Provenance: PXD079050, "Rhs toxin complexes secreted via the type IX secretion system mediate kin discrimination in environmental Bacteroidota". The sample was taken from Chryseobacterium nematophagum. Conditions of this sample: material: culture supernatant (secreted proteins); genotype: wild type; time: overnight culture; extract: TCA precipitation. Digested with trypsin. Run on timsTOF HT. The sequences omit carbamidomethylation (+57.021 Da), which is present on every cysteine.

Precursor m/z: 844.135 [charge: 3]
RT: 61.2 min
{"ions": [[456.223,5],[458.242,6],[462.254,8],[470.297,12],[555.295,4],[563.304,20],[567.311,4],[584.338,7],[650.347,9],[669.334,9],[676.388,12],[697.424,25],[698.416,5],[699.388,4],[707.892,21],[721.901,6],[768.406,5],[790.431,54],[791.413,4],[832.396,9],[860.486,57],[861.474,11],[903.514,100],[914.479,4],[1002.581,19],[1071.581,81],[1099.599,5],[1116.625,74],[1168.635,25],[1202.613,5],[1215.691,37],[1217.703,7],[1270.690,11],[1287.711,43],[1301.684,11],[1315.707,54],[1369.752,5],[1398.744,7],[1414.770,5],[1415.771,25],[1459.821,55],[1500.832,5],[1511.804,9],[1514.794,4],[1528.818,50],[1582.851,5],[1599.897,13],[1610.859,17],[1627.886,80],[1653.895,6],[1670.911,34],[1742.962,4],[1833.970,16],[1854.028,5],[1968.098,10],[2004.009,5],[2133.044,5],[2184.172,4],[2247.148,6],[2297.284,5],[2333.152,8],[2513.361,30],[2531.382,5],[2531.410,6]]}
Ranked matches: {"KEVINLYPNPFVNVINITDISK": 0.99}
Share of listed intensity explained: 82%
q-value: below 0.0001
Protein's organism: Chryseobacterium nematophagum
Precursor neutral mass: 2529.383 Da
Labelled peaks:
| m/z | ion |
|---|---|
| 456.223 | internal-PNPF |
| 458.242 | internal-NPFV |
| 462.254 | y_4 |
| 470.297 | b_4 |
| 555.295 | internal-PNPFV |
| 563.304 | y_5 |
| 567.311 | b_5-NH3 |
| 584.338 | b_5 |
| 669.334 | internal-PNPFVN |
| 676.388 | y_6 |
| 697.424 | b_6 |
| 707.892 | b_12++ |
| 721.901 | y_13-NH3++ |
| 790.431 | y_7 |
| 860.486 | b_7 |
| 903.514 | y_8 |
| 1002.581 | y_9 |
| 1071.581 | b_9 |
| 1099.599 | y_10-NH3 |
| 1116.625 | y_10 |
| 1168.635 | b_10 |
| 1215.691 | y_11 |
| 1287.711 | a_11 |
| 1315.707 | b_11 |
| 1414.770 | b_12 |
| 1459.821 | y_13 |
| 1511.804 | b_13-NH3 |
| 1528.818 | b_13 |
| 1599.897 | a_14 |
| 1610.859 | b_14-NH3 |
| 1627.886 | b_14 |
| 1653.895 | y_15-NH3 |
| 1670.911 | y_15 |
| 1833.970 | y_16 |
| 1968.098 | b_17 |
| 2184.172 | b_19 |